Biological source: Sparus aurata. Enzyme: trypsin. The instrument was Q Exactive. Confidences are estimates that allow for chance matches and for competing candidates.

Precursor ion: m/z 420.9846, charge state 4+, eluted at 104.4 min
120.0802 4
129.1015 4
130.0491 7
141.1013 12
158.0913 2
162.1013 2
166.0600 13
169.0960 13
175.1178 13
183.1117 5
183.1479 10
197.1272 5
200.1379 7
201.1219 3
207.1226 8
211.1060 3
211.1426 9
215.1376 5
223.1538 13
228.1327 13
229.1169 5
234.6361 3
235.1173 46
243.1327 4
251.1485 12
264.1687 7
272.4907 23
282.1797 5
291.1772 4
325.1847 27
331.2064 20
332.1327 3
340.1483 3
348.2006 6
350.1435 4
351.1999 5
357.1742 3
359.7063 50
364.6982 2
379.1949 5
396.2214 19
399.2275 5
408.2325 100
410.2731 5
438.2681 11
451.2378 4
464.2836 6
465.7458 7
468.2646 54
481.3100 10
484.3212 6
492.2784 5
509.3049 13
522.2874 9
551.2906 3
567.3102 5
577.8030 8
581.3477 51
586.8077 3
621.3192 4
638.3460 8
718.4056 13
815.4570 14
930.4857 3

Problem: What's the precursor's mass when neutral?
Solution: 1679.909 Da, from (m/z − 1.00728) × 4.

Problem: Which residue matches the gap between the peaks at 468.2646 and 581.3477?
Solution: The step is 113.0831; leucine or isoleucine (L/I) has residue mass 113.0841 and matches it.

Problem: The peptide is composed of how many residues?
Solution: Residue count: 15.

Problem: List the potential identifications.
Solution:
1) APLNLEIDPHIHGVR [0.99]

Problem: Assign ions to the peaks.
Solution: y1 = 175.1178, y3 = 331.2064, y4 = 468.2646, y4^2 = 234.6361, y5 = 581.3477, y5^2 = 291.1772, y6 = 718.4056, y6^2 = 359.7063, y7 = 815.4570, y7^2 = 408.2325, y7^3 = 272.4907, y8 = 930.4857, y8^2 = 465.7458, y9^2 = 522.2874, y10^2 = 586.8077, b2 = 169.0960, b3 = 282.1797, b4 = 396.2214, b5 = 509.3049, b6 = 638.3460, y1-17 = 158.0913, y4-17 = 451.2378, y10-18^2 = 577.8030, b3-18 = 264.1687, b4-17 = 379.1949, b5-17 = 492.2784, b6-17 = 621.3192, a2 = 141.1013, a5 = 481.3100, internal-PL-28 = 183.1479, internal-LN-28 = 200.1379, internal-ID-28 = 201.1219, internal-PH-28 = 207.1226, internal-PL = 211.1426, internal-LE-28 = 215.1376, internal-HI-28 = 223.1538, internal-LN = 228.1327, internal-ID = 229.1169, internal-PH = 235.1173, internal-LE = 243.1327, internal-HI = 251.1485, internal-PLN = 325.1847, internal-PHI = 348.2006, internal-DPH = 350.1435, internal-NLE = 357.1742, internal-PLNL = 438.2681, internal-PLNLE = 567.3102

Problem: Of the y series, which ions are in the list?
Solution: y1, y3, y4, y5, y6, y7, y8, y9 and y10.

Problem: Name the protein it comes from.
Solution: Keratin 4 (LOC115583917, A0A671XAX9), residues 95 to 109.